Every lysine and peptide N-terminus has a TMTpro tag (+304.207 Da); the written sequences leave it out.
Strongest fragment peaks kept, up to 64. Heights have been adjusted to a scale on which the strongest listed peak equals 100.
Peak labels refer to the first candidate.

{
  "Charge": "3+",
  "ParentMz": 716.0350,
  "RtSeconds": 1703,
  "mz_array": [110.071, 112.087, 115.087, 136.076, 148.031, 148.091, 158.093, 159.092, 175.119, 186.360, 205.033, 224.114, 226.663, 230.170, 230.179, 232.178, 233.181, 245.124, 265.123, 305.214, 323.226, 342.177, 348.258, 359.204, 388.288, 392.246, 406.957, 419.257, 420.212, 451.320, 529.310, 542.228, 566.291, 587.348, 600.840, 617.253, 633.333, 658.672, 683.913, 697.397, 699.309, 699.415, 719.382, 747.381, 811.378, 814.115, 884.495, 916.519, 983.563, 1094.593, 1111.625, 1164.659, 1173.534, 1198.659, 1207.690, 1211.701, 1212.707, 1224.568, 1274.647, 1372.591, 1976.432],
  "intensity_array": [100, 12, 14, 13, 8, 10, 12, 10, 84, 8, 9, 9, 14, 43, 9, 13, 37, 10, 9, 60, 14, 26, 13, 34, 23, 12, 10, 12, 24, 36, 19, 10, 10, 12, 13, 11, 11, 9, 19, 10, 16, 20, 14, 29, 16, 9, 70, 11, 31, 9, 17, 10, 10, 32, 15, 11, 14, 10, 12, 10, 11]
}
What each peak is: y1 = 175.119, y3 = 359.204, y5 = 529.310, y7 = 699.415, y9 = 884.495, y10 = 983.563, y11 = 1111.625, y12 = 1198.659, b1 = 419.257, b2 = 566.291, b4 = 811.378, y1-NH3 = 158.093, y2-NH3 = 245.124, y3-NH3 = 342.177, y11-NH3 = 1094.593, b3-CH4SO = 633.333, b4-CH4SO = 747.381, Imm-H = 110.071, Imm-R-NH3 = 112.087, intact tag = 305.214
Leading candidate: NM[Oxidation]MNHSQVGQGIGIPSR (confidence 95%)
Formula: C82[13C]7H149N27[15N]2O28S2
Mass error: +4.1 ppm
Share of listed intensity explained: 52%
Bond coverage: 11 of 16
Protein: CCR4-NOT transcription complex subunit 2 (CNOT2, Q9NZN8)
Precursor neutral mass: 2145.083 Da

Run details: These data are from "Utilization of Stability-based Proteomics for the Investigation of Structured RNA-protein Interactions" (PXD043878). Sample species: Homo sapiens. Proteins were proteolysed with trypsin. Run on Orbitrap Exploris 480, fragmented with HCD.